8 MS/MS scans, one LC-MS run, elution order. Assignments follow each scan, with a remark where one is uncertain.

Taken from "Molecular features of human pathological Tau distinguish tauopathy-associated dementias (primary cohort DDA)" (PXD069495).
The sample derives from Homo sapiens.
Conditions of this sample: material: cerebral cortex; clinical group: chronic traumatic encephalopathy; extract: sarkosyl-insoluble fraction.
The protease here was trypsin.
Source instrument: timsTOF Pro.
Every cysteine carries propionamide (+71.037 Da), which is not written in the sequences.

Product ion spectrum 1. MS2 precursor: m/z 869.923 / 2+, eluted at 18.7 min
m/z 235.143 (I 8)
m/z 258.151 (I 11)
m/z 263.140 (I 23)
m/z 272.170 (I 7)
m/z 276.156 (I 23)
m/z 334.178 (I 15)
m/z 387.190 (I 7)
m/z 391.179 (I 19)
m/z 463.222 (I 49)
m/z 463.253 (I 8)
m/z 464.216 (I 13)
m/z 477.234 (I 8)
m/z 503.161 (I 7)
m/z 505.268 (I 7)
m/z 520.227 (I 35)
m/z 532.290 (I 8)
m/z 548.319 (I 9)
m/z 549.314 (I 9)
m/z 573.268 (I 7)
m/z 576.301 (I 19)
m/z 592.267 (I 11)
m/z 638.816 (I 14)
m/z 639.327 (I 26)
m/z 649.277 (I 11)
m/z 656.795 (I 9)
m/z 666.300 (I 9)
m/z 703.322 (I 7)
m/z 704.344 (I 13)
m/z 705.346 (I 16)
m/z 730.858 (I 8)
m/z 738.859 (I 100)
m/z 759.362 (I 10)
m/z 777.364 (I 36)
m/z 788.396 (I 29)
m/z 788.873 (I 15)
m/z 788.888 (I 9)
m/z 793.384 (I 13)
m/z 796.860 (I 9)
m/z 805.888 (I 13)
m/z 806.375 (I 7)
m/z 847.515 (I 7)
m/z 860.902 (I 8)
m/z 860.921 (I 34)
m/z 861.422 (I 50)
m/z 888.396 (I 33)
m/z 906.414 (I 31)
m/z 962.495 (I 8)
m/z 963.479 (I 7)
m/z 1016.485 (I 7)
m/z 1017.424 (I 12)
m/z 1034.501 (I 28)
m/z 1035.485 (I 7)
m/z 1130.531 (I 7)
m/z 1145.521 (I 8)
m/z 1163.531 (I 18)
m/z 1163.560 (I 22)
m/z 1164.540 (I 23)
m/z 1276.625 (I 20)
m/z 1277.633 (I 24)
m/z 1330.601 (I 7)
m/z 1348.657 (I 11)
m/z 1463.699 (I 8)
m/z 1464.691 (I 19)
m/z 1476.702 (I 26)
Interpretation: YVAEIEKEKEEN[Deamidated]EK [99%]
Intensity explained: 71%
Residues whose order the peaks leave open: none
Identified fragments:
m/z 235.143: a2
m/z 263.140: b2
m/z 276.156: y2
m/z 334.178: b3
m/z 387.190: internal EKE
m/z 391.179: y3
m/z 463.222: b4
m/z 503.161: internal EEN[Deamidated]E
m/z 520.227: y4
m/z 573.268: y9-H2O 2+
m/z 576.301: b5
m/z 638.816: y10 2+
m/z 649.277: y5
m/z 705.346: b6
m/z 738.859: y12 2+
m/z 759.362: y6-H2O
m/z 777.364: y6
m/z 788.396: y13 2+
m/z 796.860: b13 2+
m/z 860.921: prec-H2O 2+
m/z 861.422: prec-NH3 2+
m/z 888.396: y7-H2O
m/z 906.414: y7
m/z 962.495: b8
m/z 1016.485: y8-H2O
m/z 1034.501: y8
m/z 1145.521: y9-H2O
m/z 1163.531: y9
m/z 1164.540: y9 iso1
m/z 1276.625: y10
m/z 1277.633: y10 iso1
m/z 1348.657: b11
m/z 1463.699: b12
m/z 1476.702: y12

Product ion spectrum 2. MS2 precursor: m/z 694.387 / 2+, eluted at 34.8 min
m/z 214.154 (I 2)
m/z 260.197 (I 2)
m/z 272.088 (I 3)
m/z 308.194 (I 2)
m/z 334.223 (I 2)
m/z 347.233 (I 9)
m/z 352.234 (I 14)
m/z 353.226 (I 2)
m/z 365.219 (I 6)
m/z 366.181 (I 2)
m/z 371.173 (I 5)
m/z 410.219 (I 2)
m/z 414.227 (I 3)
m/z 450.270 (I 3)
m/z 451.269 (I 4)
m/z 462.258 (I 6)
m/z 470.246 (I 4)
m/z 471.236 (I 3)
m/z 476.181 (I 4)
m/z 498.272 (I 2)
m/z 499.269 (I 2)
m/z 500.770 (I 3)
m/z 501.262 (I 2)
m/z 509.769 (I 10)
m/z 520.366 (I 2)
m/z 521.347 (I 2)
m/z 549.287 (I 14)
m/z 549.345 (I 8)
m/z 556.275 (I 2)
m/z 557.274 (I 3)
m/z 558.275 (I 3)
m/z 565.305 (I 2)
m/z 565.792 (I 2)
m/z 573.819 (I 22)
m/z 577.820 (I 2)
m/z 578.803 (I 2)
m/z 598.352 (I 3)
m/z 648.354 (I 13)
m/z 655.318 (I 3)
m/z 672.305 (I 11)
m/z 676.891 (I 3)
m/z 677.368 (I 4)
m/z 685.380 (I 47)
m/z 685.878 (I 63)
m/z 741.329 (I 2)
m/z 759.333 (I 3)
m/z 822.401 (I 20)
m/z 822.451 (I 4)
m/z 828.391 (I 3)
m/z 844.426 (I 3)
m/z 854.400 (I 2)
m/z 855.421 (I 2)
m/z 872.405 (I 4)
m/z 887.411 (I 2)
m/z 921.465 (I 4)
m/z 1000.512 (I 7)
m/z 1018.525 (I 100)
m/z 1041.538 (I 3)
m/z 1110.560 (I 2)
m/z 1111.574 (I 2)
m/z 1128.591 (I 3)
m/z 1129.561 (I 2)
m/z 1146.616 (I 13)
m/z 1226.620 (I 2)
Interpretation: QLKPVCVSDSLK [99%]
Intensity explained: 83%
Residues whose order the peaks leave open: Q1-L2, L11-K12
Identified fragments:
m/z 214.154: a2
m/z 260.197: y2
m/z 347.233: y3
m/z 352.234: b3-H2O
m/z 371.173: internal PVC
m/z 450.270: b4-NH3
m/z 462.258: y4
m/z 470.246: internal PVCV
m/z 476.181: internal CVSD
m/z 499.269: internal KPVC
m/z 500.770: y9-H2O 2+
m/z 501.262: y9-NH3 2+
m/z 509.769: y9 2+
m/z 549.287: y5
m/z 549.345: b5-NH3
m/z 556.275: b10-NH3 2+
m/z 557.274: internal PVCVS
m/z 565.305: y10-NH3 2+
m/z 573.819: y10 2+
m/z 648.354: y6
m/z 672.305: internal PVCVSD
m/z 685.380: prec-H2O 2+
m/z 685.878: prec-NH3 2+
m/z 822.401: y7
m/z 822.451: b7-NH3
m/z 921.465: y8
m/z 1000.512: y9-H2O
m/z 1018.525: y9
m/z 1041.538: b9
m/z 1110.560: b10-H2O
m/z 1128.591: b10
m/z 1146.616: y10

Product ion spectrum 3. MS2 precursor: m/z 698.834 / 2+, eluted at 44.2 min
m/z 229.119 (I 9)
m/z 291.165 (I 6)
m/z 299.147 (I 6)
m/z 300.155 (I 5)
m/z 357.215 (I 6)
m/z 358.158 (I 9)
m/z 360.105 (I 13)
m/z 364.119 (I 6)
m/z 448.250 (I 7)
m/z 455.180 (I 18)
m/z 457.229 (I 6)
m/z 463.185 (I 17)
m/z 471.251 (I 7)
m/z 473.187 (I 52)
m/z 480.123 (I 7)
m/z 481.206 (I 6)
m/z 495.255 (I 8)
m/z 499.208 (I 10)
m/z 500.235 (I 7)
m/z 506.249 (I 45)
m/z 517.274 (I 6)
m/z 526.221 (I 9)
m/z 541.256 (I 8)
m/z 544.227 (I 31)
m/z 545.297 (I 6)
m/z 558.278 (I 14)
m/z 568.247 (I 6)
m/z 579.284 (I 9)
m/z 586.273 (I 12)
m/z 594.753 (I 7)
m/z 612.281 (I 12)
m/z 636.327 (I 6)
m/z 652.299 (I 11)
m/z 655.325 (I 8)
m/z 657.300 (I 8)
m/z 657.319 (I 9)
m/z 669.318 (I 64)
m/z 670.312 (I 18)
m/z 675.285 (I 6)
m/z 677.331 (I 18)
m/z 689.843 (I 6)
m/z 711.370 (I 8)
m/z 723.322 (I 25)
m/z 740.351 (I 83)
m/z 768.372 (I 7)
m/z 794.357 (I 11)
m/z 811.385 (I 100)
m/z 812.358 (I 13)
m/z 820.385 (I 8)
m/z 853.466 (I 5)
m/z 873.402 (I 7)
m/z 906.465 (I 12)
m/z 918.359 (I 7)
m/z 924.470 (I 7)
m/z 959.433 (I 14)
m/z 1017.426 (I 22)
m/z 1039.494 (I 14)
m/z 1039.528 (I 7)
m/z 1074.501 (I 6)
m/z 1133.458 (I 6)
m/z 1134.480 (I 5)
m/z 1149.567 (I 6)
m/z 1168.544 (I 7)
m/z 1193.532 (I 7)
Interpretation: LDEDLAAYCR[Deamidated]R [70%]; or LDEDLAAYCRR[Deamidated] [15%]
The fragments leave the site open.
Identified fragments (best match):
m/z 229.119: b2
m/z 300.155: internal DLA
m/z 358.158: b3
m/z 360.105: internal DED
m/z 455.180: b4-H2O
m/z 473.187: b4
m/z 506.249: y3
m/z 558.278: a5
m/z 586.273: b5
m/z 652.299: y4-NH3
m/z 657.300: b6
m/z 669.318: y4
m/z 723.322: y5-NH3
m/z 740.351: y5
m/z 794.357: y6-NH3
m/z 811.385: y6
m/z 873.402: b8-H2O
m/z 924.470: y7
m/z 1039.494: y8
m/z 1168.544: y9

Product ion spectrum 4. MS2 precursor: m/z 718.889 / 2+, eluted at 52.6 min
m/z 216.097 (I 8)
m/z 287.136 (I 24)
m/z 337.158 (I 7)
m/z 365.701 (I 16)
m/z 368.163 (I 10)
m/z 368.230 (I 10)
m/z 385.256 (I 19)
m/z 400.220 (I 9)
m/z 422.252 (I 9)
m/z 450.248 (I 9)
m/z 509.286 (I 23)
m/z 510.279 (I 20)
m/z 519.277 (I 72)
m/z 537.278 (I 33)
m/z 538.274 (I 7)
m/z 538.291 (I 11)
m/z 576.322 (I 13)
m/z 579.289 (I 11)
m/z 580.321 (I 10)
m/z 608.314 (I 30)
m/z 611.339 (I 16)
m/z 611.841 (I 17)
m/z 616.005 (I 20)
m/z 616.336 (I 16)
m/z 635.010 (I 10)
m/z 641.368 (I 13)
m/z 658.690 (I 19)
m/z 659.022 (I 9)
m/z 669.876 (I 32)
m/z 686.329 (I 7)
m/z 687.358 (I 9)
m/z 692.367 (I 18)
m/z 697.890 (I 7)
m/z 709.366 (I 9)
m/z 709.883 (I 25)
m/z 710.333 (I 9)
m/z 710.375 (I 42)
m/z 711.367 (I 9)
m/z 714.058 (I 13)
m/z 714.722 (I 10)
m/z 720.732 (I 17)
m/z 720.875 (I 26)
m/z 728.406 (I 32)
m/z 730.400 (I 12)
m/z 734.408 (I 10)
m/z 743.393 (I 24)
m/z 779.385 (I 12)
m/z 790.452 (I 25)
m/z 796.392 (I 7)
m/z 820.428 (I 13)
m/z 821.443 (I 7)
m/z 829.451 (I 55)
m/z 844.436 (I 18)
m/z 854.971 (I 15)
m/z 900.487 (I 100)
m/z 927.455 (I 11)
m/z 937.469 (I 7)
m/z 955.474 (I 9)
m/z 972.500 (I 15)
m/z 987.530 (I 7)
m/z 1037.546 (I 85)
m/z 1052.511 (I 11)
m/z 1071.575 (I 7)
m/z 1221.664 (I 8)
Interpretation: SQALHATSQQPLR [99%]
Intensity explained: 56%
Residues whose order the peaks leave open: S1-Q2, P11-R13
Identified fragments:
m/z 216.097: b2
m/z 287.136: b3
m/z 368.230: y3-NH3
m/z 385.256: y3
m/z 400.220: b4
m/z 450.248: internal QALH
m/z 509.286: a5
m/z 519.277: y9 2+
m/z 537.278: b5
m/z 580.321: a6
m/z 608.314: b6
m/z 611.339: y11 2+
m/z 611.841: y11 2+ iso1
m/z 641.368: y5
m/z 709.366: b7
m/z 709.883: prec-H2O 2+
m/z 710.375: prec-NH3 2+
m/z 728.406: y6
m/z 796.392: b8
m/z 829.451: y7
m/z 900.487: y8
m/z 1037.546: y9
m/z 1052.511: b10
m/z 1221.664: y11

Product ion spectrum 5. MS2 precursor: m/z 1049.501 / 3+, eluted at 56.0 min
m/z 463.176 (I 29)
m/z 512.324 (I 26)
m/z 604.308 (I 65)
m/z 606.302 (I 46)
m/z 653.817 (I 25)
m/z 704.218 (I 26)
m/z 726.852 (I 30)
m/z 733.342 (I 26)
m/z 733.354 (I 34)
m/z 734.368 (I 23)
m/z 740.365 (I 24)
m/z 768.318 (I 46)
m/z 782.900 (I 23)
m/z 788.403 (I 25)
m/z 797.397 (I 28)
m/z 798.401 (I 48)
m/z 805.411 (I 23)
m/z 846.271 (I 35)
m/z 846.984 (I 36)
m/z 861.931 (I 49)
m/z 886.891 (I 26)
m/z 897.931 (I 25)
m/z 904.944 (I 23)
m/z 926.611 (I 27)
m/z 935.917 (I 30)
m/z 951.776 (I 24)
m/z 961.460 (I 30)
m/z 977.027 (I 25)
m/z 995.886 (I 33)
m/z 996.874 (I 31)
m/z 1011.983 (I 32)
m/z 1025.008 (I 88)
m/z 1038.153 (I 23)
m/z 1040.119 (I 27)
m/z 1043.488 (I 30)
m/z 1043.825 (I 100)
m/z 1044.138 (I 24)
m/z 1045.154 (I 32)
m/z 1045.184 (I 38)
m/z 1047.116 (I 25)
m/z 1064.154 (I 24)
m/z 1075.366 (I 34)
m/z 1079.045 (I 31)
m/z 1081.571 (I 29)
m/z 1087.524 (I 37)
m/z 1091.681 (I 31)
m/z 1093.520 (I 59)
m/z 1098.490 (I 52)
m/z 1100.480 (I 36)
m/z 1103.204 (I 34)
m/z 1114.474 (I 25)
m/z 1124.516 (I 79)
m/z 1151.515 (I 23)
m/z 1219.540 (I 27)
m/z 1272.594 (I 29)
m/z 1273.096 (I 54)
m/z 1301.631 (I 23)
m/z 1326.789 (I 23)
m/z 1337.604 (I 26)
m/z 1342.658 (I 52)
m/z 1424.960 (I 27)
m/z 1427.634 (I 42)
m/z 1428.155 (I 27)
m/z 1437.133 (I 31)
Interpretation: FEGEPATHTQPGVQLQSNTYDLQ[Deamidated]ESNVR [75%]; or FEGEPATHTQPGVQLQSNTYDLQESN[Deamidated]VR [5%]
The fragments leave the site open.
Identified fragments (best match):
m/z 463.176: b4
m/z 604.308: y5
m/z 733.342: y6
m/z 961.460: y8
m/z 1011.983: b19 2+
m/z 1025.008: y18 2+
m/z 1043.488: prec-H2O 3+
m/z 1043.825: prec-NH3 3+
m/z 1093.520: b20 2+
m/z 1098.490: b10
m/z 1124.516: y9
m/z 1342.658: y24 2+
m/z 1428.155: b26-H2O 2+
m/z 1437.133: b26 2+

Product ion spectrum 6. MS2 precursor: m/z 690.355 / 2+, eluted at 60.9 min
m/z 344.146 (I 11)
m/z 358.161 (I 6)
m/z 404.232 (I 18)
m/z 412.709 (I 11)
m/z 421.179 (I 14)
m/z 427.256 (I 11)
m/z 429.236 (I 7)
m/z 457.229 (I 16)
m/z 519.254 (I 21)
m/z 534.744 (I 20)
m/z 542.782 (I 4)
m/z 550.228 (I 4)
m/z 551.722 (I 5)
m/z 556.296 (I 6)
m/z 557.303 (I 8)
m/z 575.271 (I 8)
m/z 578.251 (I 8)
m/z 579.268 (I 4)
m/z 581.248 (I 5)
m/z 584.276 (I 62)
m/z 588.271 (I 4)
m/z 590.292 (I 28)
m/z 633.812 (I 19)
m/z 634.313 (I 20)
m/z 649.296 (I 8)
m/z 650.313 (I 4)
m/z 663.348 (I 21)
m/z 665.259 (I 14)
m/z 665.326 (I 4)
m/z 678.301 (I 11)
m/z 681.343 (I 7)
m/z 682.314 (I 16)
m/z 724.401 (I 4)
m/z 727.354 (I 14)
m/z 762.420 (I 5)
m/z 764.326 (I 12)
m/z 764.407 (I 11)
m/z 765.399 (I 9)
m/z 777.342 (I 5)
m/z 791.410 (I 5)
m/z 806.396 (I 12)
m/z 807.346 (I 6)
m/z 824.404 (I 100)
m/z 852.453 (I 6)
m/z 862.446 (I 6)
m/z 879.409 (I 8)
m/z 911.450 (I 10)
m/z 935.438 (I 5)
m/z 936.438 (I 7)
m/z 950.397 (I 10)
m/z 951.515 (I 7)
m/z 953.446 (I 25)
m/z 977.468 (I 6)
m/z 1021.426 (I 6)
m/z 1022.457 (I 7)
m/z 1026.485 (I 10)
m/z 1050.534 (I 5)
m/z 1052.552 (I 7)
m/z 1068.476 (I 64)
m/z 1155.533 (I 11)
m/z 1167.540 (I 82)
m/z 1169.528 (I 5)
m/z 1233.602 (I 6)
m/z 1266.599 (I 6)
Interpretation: LVVDEPHADWAK [99%]
Intensity explained: 64%
Residues whose order the peaks leave open: W10-A11
Identified fragments:
m/z 344.146: internal VDE
m/z 404.232: y3
m/z 412.709: y7 2+
m/z 427.256: b4
m/z 519.254: y4
m/z 534.744: y9 2+
m/z 556.296: b5
m/z 575.271: y10-H2O 2+
m/z 584.276: y10 2+
m/z 590.292: y5
m/z 633.812: y11 2+
m/z 634.313: y11 2+ iso1
m/z 678.301: internal PHADWA
m/z 681.343: prec-H2O 2+
m/z 727.354: y6
m/z 806.396: y7-H2O
m/z 824.404: y7
m/z 935.438: y8-H2O
m/z 936.438: y8-NH3
m/z 953.446: y8
m/z 1068.476: y9
m/z 1167.540: y10
m/z 1233.602: b11
m/z 1266.599: y11

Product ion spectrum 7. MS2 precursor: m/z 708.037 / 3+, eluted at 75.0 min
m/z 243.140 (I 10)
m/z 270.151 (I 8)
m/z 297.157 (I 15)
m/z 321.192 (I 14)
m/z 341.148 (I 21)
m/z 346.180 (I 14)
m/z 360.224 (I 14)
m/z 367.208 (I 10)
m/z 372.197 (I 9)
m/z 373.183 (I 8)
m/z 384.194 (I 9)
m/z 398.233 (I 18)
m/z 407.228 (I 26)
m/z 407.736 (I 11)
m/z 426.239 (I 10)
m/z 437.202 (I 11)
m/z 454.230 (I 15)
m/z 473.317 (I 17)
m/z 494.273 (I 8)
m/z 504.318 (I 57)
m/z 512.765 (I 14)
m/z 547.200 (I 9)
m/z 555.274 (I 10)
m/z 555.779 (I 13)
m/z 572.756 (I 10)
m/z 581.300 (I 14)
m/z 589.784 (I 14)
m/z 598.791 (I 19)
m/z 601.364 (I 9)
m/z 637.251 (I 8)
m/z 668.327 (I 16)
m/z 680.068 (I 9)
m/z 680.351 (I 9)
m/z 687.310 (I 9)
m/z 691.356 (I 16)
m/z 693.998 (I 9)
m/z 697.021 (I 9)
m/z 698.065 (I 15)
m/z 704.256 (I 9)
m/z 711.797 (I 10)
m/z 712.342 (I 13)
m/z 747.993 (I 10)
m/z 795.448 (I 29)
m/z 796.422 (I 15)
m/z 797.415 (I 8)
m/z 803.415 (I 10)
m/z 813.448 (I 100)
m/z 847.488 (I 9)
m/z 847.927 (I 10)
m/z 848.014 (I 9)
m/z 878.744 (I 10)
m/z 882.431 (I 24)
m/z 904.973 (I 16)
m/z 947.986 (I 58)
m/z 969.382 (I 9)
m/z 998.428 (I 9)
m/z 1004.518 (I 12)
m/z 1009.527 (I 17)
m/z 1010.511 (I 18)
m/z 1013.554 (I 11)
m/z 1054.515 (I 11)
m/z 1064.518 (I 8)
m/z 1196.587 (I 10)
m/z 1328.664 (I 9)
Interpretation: NLSLS[Dehydrated]GHVGFDSLPDQLVNK [75%]; or NLS[Dehydrated]LSGHVGFDSLPDQLVNK [5%]
The fragments leave the site open.
Identified fragments (best match):
m/z 297.157: b3-H2O
m/z 341.148: internal PDQ
m/z 346.180: b7 2+
m/z 360.224: y3
m/z 407.228: y7 2+
m/z 454.230: internal LPDQ
m/z 473.317: y4
m/z 555.274: b11 2+
m/z 555.779: b11 2+ iso1
m/z 589.784: b12-H2O 2+
m/z 598.791: b12 2+
m/z 601.364: y5
m/z 691.356: b7
m/z 795.448: y7-H2O
m/z 796.422: y7-NH3
m/z 813.448: y7
m/z 847.927: y16 2+
m/z 947.986: y18 2+
m/z 1004.518: y19 2+
m/z 1013.554: y9
m/z 1196.587: b12

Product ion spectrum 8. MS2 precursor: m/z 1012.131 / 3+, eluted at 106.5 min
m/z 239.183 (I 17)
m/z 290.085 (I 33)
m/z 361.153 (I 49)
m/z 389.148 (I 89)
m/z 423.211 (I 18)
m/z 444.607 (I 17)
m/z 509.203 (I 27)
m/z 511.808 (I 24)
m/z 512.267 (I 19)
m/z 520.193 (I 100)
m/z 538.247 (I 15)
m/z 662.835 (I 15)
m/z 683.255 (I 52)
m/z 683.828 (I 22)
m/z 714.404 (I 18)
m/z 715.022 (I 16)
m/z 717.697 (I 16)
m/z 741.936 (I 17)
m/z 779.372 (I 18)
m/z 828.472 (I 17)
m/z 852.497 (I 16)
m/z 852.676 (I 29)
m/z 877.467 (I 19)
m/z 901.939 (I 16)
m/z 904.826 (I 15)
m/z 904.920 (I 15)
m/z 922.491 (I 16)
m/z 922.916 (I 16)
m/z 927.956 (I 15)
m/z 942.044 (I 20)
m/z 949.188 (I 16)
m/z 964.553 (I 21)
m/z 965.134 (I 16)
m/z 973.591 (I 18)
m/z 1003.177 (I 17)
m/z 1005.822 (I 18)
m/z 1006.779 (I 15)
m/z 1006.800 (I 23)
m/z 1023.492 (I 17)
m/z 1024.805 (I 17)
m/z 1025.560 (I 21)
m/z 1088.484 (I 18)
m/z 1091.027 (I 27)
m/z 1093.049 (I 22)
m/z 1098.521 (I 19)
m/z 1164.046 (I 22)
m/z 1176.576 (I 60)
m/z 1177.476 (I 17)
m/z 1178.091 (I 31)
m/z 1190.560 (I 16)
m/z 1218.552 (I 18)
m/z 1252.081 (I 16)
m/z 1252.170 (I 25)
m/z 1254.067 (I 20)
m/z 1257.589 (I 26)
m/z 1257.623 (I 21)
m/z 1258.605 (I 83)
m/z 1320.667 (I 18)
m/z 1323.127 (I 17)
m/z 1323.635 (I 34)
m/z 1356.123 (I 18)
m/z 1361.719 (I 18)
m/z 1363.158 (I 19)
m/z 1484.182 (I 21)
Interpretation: CDVMYGIEDTQDTVSLTVDGVVFHYR as its M+1 isotope [20%]; or CDVMYGIEDTQ[Deamidated]DTVSLTVDGVVFHYR [10%]
The 1 Da shift has two readings: isotope or deamidation.
Identified fragments (best match):
m/z 290.085: b2
m/z 361.153: a3
m/z 389.148: b3
m/z 509.203: internal DVMY
m/z 520.193: b4
m/z 683.255: b5
m/z 877.467: y7
m/z 1091.027: y19 2+
m/z 1257.623: y22 2+
m/z 1323.127: y23 2+
m/z 1323.635: y23 2+ iso1